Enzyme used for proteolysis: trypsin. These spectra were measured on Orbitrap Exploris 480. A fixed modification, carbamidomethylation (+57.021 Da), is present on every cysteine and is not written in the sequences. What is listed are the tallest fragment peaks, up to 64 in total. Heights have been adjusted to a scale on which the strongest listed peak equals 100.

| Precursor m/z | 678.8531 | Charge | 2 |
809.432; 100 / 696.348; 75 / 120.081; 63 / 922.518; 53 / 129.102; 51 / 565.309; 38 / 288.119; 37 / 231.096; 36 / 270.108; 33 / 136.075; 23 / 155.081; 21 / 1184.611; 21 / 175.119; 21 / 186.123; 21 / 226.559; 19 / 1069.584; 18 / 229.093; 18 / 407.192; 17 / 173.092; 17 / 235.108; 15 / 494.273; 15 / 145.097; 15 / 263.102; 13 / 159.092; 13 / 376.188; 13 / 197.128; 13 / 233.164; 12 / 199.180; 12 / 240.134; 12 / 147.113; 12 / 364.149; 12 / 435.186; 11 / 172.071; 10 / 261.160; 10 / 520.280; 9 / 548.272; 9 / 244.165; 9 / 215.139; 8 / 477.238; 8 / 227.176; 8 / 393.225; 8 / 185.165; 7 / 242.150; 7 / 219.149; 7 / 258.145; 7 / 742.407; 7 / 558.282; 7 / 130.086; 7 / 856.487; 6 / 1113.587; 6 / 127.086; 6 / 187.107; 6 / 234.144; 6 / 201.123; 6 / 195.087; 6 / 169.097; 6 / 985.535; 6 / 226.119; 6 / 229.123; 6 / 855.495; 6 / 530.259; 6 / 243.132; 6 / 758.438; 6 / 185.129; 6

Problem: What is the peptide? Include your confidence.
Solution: ATDFLLMATFAR [99%]

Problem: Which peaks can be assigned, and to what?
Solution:
- 809.432: y7
- 696.348: y6
- 120.081: immonium F
- 922.518: y8
- 565.309: y5
- 288.119: b3
- 270.108: b3-H2O
- 155.081: b2-H2O
- 1184.611: y10
- 175.119: y1
- 1069.584: y9
- 407.192: a4
- 173.092: b2
- 235.108: DF-CO internal
- 494.273: y4
- 145.097: a2
- 263.102: DF internal
- 376.188: DFL internal
- 233.164: FL-CO internal
- 199.180: LL-CO internal
- 364.149: TDF internal
- 435.186: b4
- 261.160: FL internal
- 520.280: a5
- 548.272: b5
- 227.176: LL internal
- 393.225: y3
- 530.259: b5-H2O

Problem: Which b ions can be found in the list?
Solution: b2, b3, b4 and b5.

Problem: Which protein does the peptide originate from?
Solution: Uncharacterized protein (Ferpe_0777, H9UBK1), residues 193 to 204.

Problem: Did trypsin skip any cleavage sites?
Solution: No site was missed.